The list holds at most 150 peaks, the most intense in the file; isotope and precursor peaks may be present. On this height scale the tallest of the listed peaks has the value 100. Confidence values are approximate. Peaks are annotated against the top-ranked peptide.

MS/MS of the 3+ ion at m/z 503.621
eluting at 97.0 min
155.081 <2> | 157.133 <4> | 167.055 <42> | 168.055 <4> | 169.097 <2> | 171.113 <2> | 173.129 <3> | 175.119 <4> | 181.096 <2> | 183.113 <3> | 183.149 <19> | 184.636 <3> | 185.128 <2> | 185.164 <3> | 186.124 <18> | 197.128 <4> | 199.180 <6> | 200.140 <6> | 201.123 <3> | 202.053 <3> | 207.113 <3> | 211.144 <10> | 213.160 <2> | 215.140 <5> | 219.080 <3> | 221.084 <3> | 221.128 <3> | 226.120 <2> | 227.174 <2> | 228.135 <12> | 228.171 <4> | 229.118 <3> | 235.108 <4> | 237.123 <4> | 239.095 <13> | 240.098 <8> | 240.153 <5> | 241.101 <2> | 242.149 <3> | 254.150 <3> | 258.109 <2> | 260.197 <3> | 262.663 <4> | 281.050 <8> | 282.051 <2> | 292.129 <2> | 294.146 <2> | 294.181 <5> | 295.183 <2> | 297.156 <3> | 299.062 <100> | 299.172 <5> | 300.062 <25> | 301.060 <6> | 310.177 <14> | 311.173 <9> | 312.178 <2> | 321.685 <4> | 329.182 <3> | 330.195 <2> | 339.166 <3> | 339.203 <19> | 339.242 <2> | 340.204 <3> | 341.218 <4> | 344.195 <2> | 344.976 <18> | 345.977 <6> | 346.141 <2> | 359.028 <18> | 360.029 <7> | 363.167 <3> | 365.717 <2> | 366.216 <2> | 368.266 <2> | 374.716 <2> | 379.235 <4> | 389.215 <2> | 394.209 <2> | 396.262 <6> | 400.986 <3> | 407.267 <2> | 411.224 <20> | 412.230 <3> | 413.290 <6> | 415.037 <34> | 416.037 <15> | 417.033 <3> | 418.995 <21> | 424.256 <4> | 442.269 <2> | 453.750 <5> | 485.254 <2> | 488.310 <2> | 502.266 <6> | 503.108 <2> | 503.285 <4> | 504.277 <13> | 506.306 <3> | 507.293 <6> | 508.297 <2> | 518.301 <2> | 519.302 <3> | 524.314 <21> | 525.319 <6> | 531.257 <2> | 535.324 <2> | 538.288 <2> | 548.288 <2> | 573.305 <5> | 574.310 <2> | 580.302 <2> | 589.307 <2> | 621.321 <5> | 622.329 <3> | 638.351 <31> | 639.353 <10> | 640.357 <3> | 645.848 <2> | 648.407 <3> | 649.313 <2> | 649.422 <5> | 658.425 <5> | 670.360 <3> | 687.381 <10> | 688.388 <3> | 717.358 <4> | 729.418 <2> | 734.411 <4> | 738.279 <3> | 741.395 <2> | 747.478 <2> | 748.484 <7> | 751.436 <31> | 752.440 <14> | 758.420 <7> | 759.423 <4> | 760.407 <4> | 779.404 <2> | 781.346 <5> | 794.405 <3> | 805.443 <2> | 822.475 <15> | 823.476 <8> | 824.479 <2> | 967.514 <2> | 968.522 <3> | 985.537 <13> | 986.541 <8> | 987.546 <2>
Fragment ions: b2-NH3 (169.097); b2 (186.124); b5-NH3++ (254.150); b5++ (262.663); int(ALN) (299.172); y2 (310.177); int(NLT-H2O) (311.173); int(NLT-H2O) M+1 (312.178); int(NLT) (329.182); int(PIQ) (339.203); int(KPI) (339.242); int(PIQ) M+1 (340.204); int(LNL) (341.218); b6++ (344.195); int(QYA) (363.167); a4 (368.266); b4-NH3 (379.235); b4 (396.262); y3 (411.224); y3 M+1 (412.230); int(LNLT) (442.269); int(PIQY) (502.266); b5-H2O (506.306); b5-NH3 (507.293); b5-NH3 M+1 (508.297); b5 (524.314); b5 M+1 (525.319); int(PIQYA) (573.305); int(PIQYA) M+1 (574.310); y5-NH3 (621.321); y5-NH3 M+1 (622.329); y5 (638.351); y5 M+1 (639.353); y5 M+2 (640.357); b6-NH3 (670.360); b6 (687.381); b6 M+1 (688.388); y6-NH3 (734.411); b7-NH3 (741.395); y6 (751.436); y6 M+1 (752.440); b7 (758.420); b7 M+1 (759.423); y7-NH3 (805.443); y7 (822.475); y7 M+1 (823.476); y7 M+2 (824.479); b9-NH3 (968.522)
Proposed peptide: GKPIQYALNLTYK
Confidence in the match: very strong, 99%
Modifications: none
Elemental formula: C71H113N17O19
Theoretical neutral mass: 1507.8399 Da
Backbone bonds with an ion: 8 of 12
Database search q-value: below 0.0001
Taxon: Aquifex aeolicus

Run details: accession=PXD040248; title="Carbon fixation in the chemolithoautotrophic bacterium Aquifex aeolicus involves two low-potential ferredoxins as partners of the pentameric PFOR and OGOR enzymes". Origin (species): Aquifex aeolicus. Sample conditions: strain: VF5; material: cells; medium: SME mineral medium with thiosulfate under H2/CO2; time: late exponential phase; extract: total protein extract (5% SDS), S-Trap digestion. Proteolysis: trypsin. Mass spectrometer: Q Exactive. Fragmentation method: HCD.